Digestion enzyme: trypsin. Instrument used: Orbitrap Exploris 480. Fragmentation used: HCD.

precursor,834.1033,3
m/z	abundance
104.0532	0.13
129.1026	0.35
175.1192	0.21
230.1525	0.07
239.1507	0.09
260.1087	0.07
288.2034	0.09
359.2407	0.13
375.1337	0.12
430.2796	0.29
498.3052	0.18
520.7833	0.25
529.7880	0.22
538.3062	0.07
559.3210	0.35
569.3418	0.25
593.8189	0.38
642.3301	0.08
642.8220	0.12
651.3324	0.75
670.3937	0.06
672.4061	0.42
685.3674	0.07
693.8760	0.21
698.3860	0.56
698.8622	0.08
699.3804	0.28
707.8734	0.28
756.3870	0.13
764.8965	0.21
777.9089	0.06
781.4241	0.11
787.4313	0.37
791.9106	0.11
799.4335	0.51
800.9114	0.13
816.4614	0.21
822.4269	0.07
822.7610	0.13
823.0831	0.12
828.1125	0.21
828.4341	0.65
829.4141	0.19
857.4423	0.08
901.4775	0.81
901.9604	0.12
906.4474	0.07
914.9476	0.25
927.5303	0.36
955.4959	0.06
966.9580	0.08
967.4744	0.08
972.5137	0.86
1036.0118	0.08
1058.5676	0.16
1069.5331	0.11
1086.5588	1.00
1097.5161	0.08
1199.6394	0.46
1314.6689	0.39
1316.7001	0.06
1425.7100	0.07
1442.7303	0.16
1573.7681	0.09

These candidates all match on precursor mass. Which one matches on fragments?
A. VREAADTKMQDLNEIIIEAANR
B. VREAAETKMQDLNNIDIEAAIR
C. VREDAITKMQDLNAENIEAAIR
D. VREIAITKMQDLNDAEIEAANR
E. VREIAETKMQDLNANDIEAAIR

Best fit: E
Matched b and y fragment ions: 2 for A, 10 for B, 8 for C, 3 for D and 29 for E.

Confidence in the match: 99%
Assigned peaks: y1+ +R at 175.1192, y2+ +I at 288.2034, y3+ +A at 359.2407, y4+ +A at 430.2796, y5+ +E at 559.3210, y6+ +I at 672.4061, y7+ +D at 787.4313, y8+ +N at 901.4775, y9+ +A at 972.5137, y10+ +N at 1086.5588, y11+ +L at 1199.6394, y12+ +D at 1314.6689, y13+ +Q at 1442.7303, y14+ +M at 1573.7681, y16++ +TK at 901.9604, b4+ at 498.3052, b5+ +A at 569.3418, b6+ +E at 698.3860, b7+ +T at 799.4335, b8+ +K at 927.5303, b9+ +M at 1058.5676, b9++ at 529.7880, b10++ +Q at 593.8189, b11++ +D at 651.3324, b12++ +L at 707.8734, b13++ +N at 764.8965, b15++ +AN at 857.4423, b16++ +D at 914.9476, b18++ +IE at 1036.0118, y9-NH3+ at 955.4959, y10-NH3+ at 1069.5331, y13-NH3+ at 1425.7100, b2-NH3+ at 239.1507, b7-H2O+ at 781.4241, b9-H2O++ at 520.7833, b11-H2O++ at 642.3301, b11-NH3++ at 642.8220, b12-H2O++ at 698.8622, b13-NH3++ at 756.3870, a6+ at 670.3937, parent-NH3+++ at 828.4341, internal-TK at 230.1525, internal-MQ at 260.1087, internal-MQD at 375.1337, imm M at 104.0532